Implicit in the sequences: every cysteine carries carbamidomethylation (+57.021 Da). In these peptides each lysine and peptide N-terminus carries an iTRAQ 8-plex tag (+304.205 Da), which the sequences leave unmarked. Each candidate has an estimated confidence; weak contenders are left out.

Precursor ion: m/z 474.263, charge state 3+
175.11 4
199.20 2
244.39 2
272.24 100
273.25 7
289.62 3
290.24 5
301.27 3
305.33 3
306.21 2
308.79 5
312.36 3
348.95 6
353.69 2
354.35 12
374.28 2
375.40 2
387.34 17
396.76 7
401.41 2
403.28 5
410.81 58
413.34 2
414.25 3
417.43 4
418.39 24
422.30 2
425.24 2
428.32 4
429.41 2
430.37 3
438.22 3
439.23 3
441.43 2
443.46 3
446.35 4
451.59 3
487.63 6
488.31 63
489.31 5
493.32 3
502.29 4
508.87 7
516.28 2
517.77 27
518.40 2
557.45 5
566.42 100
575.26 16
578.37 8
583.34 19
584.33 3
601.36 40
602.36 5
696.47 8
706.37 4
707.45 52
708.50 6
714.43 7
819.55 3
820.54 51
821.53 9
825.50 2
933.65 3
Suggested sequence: LCELLTDPR, confident
Elemental formula: C54[13C]7H105N16[15N]O19S; Theoretical neutral mass: 1419.7699 Da; Intensity explained: 82%; Backbone bonds with an ion: 8 of 8; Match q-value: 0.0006; Precursor neutral mass: 1419.767 Da; Stretches of unproven order: none
Fragment assignments:
- 175.11: y1
- 272.24: y2
- 387.34: y3
- 488.31: y4
- 601.36: y5
- 301.27: y5++
- 714.43: y6
- 422.30: y7++
- 502.29: y8++
- 418.39: b1
- 578.37: b2
- 707.45: b3
- 354.35: b3++
- 820.54: b4
- 410.81: b4++
- 933.65: b5
- 517.77: b6++
- 575.26: b7++
- 583.34: y5-H2O
- 566.42: b7-H2O++
- 489.31: y4 isotope
- 602.36: y5 isotope
- 708.50: b3 isotope
- 821.53: b4 isotope

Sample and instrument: Sample origin: Rattus rattus. The sample: material: INS-1E insulinoma cells; strain: INS-1E. Digestion enzyme: trypsin. MS/MS on LTQ Orbitrap Velos, fragmentation by CID. Fragments were measured at unit resolution, so match them within 0.5 m/z.